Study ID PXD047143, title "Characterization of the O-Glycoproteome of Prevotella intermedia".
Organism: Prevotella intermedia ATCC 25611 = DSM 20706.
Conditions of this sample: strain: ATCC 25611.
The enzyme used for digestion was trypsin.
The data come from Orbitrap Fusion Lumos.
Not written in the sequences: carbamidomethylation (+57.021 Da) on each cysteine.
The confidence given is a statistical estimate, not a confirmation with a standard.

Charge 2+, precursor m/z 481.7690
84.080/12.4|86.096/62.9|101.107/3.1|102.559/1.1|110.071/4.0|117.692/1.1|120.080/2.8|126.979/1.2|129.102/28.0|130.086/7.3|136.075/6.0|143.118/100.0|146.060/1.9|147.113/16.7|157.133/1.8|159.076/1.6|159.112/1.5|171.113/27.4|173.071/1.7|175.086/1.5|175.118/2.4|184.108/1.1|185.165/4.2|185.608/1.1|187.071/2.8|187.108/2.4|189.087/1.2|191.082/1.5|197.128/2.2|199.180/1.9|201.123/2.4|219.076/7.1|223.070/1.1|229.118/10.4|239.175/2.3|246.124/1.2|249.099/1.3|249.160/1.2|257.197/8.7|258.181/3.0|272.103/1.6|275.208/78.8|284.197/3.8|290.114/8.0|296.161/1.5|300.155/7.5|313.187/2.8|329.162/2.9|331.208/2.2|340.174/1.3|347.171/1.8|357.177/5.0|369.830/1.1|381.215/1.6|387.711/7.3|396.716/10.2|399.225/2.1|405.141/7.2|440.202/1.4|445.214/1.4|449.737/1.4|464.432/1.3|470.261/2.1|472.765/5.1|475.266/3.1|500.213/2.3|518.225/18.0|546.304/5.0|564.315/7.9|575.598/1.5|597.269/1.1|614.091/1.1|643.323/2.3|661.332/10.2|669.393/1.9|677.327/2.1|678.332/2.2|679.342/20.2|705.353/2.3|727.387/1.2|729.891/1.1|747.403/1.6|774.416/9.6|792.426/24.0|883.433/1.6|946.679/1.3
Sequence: GIIDAW(+31.99)KK (very likely, 90%)
PTMs: dioxidation on W6
Monoisotopic mass: 961.5233 Da
Explained intensity: 83%
Cleavages seen: 6 of 7
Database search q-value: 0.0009
Observed mass: 961.523 Da
Peak labels: Imm-K-17 = 84.080, Imm-L/I = 86.096, Imm-K = 101.107, y1-18 = 129.102, y1-17 = 130.086, a2 = 143.118, y1 = 147.113, internal DA-28 = 159.076, b2 = 171.113, internal DA = 187.071, internal ID-28 = 201.123, internal ID = 229.118, y2-18 = 257.197, y2-17 = 258.181, y2 = 275.208, b3 = 284.197, internal AW(+31.99) = 290.114, internal IDA = 300.155, y5(2+) = 340.174, internal W(+31.99)K = 347.171, b4-18 = 381.215, y6-18(2+) = 387.711, y6(2+) = 396.716, b4 = 399.225, internal DAW(+31.99) = 405.141, b5 = 470.261, precursor-18(2+) = 472.765, y3-18 = 475.266, internal IDAW(+31.99) = 518.225, y4-18 = 546.304, y4 = 564.315, y5-18 = 661.332, y5 = 679.342, y6-18 = 774.416, y6 = 792.426